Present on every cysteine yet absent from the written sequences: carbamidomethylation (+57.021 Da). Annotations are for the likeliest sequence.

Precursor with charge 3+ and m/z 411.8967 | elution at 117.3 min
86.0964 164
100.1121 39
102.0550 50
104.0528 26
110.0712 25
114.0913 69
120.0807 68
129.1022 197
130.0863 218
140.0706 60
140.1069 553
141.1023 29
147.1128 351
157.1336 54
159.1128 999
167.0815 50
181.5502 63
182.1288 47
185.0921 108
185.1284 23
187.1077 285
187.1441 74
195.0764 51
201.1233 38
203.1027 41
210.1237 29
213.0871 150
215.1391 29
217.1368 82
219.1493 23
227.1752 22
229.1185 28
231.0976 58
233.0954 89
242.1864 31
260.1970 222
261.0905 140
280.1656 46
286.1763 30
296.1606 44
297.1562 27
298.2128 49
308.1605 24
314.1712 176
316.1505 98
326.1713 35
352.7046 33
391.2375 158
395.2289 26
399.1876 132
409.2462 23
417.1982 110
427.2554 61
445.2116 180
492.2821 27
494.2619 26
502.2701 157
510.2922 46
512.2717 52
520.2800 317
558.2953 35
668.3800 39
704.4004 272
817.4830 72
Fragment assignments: 86.0964 imm(L/I), 102.0550 imm(E), 104.0528 imm(M), 129.1022 y1-H2O, 130.0863 y1-NH3, 147.1128 y1, 159.1128 a2, 187.1077 b2, 187.1441 TL-CO internal, 201.1233 VE-CO internal, 203.1027 ET-CO internal, 213.0871 ET-H2O internal, 215.1391 TL internal, 229.1185 VE internal, 231.0976 ET internal, 233.0954 EM-CO internal, 242.1864 y2-H2O, 260.1970 y2, 261.0905 EM internal, 286.1763 K[Propionyl]E-CO internal, 296.1606 K[Propionyl]E-H2O internal, 298.2128 LK[Propionyl] internal, 314.1712 K[Propionyl]E internal, 316.1505 b3, 352.7046 y5++, 391.2375 y3, 399.1876 b4-H2O, 409.2462 y6++, 417.1982 b4, 427.2554 LK[Propionyl]E internal, 445.2116 K[Propionyl]EM internal, 502.2701 y4-H2O, 512.2717 b5-H2O, 520.2800 y4, 558.2953 LK[Propionyl]EM internal, 704.4004 y5, 817.4830 y6
Plausible peptides: {"SVETLK[Propionyl]EMIK": 0.90}
Chemical formula: C54H96N12O18S; Mass error: -0.3 ppm; Bond coverage: 8 of 9; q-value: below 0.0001; Order not shown by the fragments: S1-V2

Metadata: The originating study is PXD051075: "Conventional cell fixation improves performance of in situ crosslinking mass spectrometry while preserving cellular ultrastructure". The study's record names Escherichia coli and Homo sapiens. Peptides were generated by digestion with trypsin. Acquired on Orbitrap Eclipse with HCD.